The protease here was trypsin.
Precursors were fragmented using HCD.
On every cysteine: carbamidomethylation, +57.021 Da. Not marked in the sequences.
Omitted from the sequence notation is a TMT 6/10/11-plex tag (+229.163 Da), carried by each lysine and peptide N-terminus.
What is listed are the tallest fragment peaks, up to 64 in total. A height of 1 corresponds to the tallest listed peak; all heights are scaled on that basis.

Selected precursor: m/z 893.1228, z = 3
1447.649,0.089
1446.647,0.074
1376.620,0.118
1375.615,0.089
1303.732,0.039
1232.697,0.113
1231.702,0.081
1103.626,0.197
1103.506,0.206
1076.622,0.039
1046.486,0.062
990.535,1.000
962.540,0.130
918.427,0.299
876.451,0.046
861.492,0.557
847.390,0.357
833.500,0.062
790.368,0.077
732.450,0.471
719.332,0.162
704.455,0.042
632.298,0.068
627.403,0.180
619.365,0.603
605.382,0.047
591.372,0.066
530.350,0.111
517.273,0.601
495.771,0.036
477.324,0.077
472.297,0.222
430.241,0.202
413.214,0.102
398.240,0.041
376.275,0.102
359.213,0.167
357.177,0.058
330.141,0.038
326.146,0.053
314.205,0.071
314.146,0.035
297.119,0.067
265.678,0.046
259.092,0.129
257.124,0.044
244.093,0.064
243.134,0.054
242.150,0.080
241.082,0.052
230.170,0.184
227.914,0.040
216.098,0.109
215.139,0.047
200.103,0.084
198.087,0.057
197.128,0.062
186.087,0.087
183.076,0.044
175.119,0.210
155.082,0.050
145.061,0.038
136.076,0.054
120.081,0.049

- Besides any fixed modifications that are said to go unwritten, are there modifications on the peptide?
  Nope.

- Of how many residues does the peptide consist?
  Number of residues: 24.

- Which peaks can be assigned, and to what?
  120.081  imm. F
145.061  int(GS)
175.119  y1+
186.087  int(QG)
198.087  int(SQ-H2O)
200.103  int(QA)
215.139  int(IE-CO)
216.098  int(SQ)
230.170  tag ion
241.082  int(EE-H2O)
242.150  int(IQ)
243.134  int(IE)
257.124  int(QAG)
259.092  int(EE)
314.146  int(QGQ)
330.141  int(GSQG)
359.213  b1+
413.214  y4-NH3+
430.241  y4+
472.297  b2+
517.273  y5+
591.372  a3+
619.365  b3+
632.298  y6+
704.455  a4+
719.332  y7+
732.450  b4+
790.368  y8+
833.500  a5+
847.390  y9+
861.492  b5+
918.427  y10+
962.540  a6+
990.535  b6+
1046.486  y11+
1103.506  y12+
1103.626  b7+
1375.615  y15+
1376.620  y15+ M+1
1446.647  y16+
1447.649  y16+ M+1

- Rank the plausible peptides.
  ELFIEEIQAGSQGQAGASDSPSAR - fairly confident, 90%

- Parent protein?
  Homeobox protein cut-like 1 (CUX1, P39880), residues 1302 to 1325.

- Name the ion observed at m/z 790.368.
  Peak m/z 790.368 -> y8+: the last 8 residues (ASDSPSAR), charge 1+.

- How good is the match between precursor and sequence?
  m/z (calc) = 893.1137; error = +10.1 ppm.

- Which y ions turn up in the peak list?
  y1, y4, y5, y6, y7, y8, y9, y10, y11, y12, y15 and y16.